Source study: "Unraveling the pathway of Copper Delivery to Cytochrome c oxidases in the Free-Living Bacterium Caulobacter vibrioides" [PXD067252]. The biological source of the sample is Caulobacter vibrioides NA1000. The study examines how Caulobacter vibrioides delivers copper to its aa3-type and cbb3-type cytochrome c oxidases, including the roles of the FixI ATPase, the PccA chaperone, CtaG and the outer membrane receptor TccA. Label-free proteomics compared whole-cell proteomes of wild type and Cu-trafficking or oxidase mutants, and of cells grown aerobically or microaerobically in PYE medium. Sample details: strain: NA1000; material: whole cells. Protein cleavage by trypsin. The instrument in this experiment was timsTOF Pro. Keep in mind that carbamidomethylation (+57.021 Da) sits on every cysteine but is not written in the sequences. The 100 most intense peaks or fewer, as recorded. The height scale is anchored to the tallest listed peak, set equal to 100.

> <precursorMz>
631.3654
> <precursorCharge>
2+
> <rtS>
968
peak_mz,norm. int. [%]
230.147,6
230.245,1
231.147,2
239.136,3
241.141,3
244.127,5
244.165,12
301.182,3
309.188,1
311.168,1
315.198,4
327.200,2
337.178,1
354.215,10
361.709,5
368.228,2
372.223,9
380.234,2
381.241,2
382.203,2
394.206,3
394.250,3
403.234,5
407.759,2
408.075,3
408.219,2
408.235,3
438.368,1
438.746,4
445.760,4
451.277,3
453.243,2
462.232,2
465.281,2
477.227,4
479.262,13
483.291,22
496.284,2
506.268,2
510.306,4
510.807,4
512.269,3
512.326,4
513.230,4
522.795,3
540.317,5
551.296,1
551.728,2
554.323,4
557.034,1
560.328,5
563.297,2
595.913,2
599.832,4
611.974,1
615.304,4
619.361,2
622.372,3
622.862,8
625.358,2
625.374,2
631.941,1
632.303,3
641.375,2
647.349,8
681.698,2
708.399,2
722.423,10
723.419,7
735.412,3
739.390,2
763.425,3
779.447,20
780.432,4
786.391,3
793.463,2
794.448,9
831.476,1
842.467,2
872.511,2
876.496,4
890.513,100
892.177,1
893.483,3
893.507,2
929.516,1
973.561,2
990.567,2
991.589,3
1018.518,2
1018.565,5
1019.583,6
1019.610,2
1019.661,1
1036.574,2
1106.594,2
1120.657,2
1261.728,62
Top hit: AATKPAPAAPAAPK
Chance of being right: 0.99
Also possible: none close
Mods: none | Precursor error: -2.2 ppm | Source protein: ATP-binding protein Uup (uup, Q45978) | Location: 515-528 | Species: Caulobacter vibrioides | Neutral mass: 1260.716 Da
Fragment ions: b3 = 244.127 | y2 = 244.165 | internal APAA = 311.168 | y3 = 315.198 | internal TKP = 327.200 | b4-H2O = 354.215 | y8 2+ = 361.709 | y4-H2O = 368.228 | b4 = 372.223 | b10 2+ = 438.746 | y10 2+ = 445.760 | internal PAAPAA = 479.262 | y5 = 483.291 | b6 = 540.317 | y6 = 554.323 | y12 2+ = 560.328 | b7-H2O = 619.361 | prec-H2O 2+ = 622.372 | prec-NH3 2+ = 622.862 | y7 = 625.374 | b8 = 708.399 | y8 = 722.423 | b9 = 779.447 | y9 = 793.463 | b10 = 876.496 | y10 = 890.513 | b11-H2O = 929.516 | a12 = 990.567 | b12 = 1018.565 | prec = 1261.728